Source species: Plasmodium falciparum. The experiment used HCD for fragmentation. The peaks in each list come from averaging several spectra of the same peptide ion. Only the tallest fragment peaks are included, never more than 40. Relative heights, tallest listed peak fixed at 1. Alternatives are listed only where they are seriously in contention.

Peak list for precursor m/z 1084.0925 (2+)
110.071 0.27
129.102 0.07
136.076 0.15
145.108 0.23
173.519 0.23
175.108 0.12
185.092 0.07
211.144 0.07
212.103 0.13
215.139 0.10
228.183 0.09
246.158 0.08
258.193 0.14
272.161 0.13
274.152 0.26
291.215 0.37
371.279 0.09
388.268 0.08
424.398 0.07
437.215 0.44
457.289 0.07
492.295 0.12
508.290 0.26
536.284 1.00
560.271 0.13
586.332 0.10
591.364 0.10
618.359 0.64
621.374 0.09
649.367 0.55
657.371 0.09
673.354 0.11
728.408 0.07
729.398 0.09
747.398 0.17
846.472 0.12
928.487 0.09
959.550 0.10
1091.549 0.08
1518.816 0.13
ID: [iTRAQ4plex]-EYVLPSFEVIVEPTEK[iTRAQ4plex], probability 0.99
PTMs: an iTRAQ 4-plex tag on the N-terminus and an iTRAQ 4-plex tag on K16
Chemical formula: C96[13C]6H159N19[15N]2O30
Calculated mass: 2166.1704 Da
Intensity explained: 70%
Peak assignments:
291.215,y1
618.359,y4
747.398,y5
846.472,y6
959.550,y7
1518.816,y12
274.152,b1
437.215,b2
536.284,b3
649.367,b4
728.408,b5-H2O
1091.549,b8-H2O
246.158,a1
508.290,a3
621.374,a4
185.092,int. PS
211.144,int. LP
560.271,int. PSFEV
673.354,int. PSFEVI
136.076,immonium Y
145.108,tag ion